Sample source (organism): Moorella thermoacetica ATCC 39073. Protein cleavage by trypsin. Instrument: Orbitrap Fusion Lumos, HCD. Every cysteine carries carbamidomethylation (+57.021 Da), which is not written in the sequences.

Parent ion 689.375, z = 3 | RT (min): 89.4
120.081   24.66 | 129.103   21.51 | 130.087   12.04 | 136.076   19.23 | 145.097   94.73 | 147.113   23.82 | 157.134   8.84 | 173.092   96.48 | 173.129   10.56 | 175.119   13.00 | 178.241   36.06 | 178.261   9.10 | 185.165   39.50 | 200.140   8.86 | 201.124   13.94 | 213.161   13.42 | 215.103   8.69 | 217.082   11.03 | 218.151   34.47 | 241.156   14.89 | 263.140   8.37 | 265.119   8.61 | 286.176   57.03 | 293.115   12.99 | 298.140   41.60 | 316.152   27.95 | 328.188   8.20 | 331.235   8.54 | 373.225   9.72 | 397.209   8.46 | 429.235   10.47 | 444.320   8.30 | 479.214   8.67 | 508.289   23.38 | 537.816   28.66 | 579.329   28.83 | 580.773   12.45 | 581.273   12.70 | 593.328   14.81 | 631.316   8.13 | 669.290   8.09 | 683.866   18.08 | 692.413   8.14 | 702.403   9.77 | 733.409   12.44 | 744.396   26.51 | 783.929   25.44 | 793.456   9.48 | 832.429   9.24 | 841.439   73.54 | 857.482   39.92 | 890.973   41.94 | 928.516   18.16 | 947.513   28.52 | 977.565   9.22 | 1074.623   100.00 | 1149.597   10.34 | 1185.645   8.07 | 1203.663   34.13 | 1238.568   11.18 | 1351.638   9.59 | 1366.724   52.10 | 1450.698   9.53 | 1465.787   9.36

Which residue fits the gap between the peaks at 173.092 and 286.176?
The distance between the peaks is 113.084, which fits the residue mass of leucine or isoleucine (L/I), 113.084.

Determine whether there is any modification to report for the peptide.
None to report.

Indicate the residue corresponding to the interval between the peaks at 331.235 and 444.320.
The interval measures 113.085 and matches leucine or isoleucine (L/I), residue mass 113.084.

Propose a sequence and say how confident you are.
TALVDTVYEPFKEELIAK [very high]

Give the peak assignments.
{"1074.623": "y9", "173.092": "b2", "145.097": "a2", "841.439": "y14 2+", "286.176": "b3", "1366.724": "y11", "890.973": "y15 2+", "298.140": "VDT-H2O internal", "185.165": "LV-CO internal", "218.151": "y2", "1203.663": "y10", "537.816": "y9 2+", "947.513": "y16 2+", "316.152": "VDT internal", "744.396": "PFKEEL internal", "783.929": "y13 2+", "120.081": "F immonium", "147.113": "y1", "129.103": "y1-H2O", "136.076": "Y immonium", "683.866": "y11 2+", "593.328": "y10-H2O 2+", "201.124": "y2-NH3", "213.161": "LV internal", "293.115": "YE internal", "733.409": "y12 2+", "130.087": "y1-NH3", "217.082": "DT internal", "429.235": "LVDT internal", "702.403": "y6", "373.225": "PFK internal", "1465.787": "y12", "832.429": "y14-H2O 2+", "977.565": "y8", "200.140": "y2-H2O", "215.103": "VD internal", "479.214": "DTVY internal", "265.119": "YE-CO internal", "331.235": "y3", "263.140": "VY internal", "444.320": "y4", "328.188": "LVD internal", "1185.645": "y10-H2O"}

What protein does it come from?
Nitric oxide reductase (fprA, Q9FDN7), residues 47 to 64 (shared; other genes: 1).

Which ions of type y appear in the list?
y1, y2, y3, y4, y6, y8, y9, y10, y11, y12, y13, y14, y15 and y16.

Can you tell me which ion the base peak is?
Peak at m/z 1074.623, assigned y9: the last 9 residues (PFKEELIAK), charge 1+.